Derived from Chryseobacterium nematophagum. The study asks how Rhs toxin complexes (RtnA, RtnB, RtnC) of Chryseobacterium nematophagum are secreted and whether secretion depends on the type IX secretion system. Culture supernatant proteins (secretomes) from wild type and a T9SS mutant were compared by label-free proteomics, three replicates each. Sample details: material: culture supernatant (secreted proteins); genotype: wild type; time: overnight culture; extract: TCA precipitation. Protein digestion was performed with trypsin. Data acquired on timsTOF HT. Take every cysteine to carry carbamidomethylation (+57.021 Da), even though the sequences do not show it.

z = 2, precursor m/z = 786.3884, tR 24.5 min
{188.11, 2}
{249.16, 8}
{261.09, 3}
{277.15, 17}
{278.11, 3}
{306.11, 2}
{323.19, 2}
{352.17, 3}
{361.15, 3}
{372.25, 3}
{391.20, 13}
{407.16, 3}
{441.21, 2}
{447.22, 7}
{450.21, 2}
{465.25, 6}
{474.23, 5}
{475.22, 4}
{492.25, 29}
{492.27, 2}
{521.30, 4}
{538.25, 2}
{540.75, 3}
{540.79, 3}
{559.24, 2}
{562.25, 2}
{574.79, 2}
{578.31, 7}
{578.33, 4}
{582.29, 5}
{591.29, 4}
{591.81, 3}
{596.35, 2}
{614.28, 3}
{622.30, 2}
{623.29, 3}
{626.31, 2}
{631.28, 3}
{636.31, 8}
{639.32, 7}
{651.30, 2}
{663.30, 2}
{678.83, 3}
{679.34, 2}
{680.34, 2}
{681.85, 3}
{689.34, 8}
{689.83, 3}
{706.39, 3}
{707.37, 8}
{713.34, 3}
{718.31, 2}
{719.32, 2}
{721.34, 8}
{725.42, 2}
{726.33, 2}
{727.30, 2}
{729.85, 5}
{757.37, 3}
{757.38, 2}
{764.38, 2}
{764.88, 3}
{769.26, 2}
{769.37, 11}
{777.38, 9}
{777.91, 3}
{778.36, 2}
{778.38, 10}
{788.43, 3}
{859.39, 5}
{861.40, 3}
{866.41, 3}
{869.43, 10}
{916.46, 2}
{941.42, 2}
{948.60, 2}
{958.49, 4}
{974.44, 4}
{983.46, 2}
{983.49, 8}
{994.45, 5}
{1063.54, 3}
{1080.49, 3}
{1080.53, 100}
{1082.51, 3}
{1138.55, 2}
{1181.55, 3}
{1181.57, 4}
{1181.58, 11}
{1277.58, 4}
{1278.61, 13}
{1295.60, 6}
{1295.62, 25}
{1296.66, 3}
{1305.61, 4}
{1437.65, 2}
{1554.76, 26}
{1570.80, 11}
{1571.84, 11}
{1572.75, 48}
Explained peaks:
521.30 → y5
578.31 → y6
869.43 → y8
983.49 → y9
1080.53 → y10
1181.58 → y11
591.29 → y11(2+)
1295.62 → y12
729.85 → y13(2+)
277.15 → b2
391.20 → b3
492.25 → b4
866.41 → b7
994.45 → b8
689.34 → y7-17
582.29 → y11-18(2+)
1278.61 → y12-17
639.32 → y12-18(2+)
721.34 → y13-17(2+)
474.23 → b4-18
475.22 → b4-17
249.16 → a2
777.38 → precursor-18(2+)
278.11 → internal YN
What it could be:
  IYNTPNYQGTTATK	0.99
Elemental formula: C69H106N18O24
Calculated monoisotopic mass: 1570.7627 Da
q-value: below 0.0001
Measured neutral mass: 1570.762 Da
Order taken from the database: T10-K14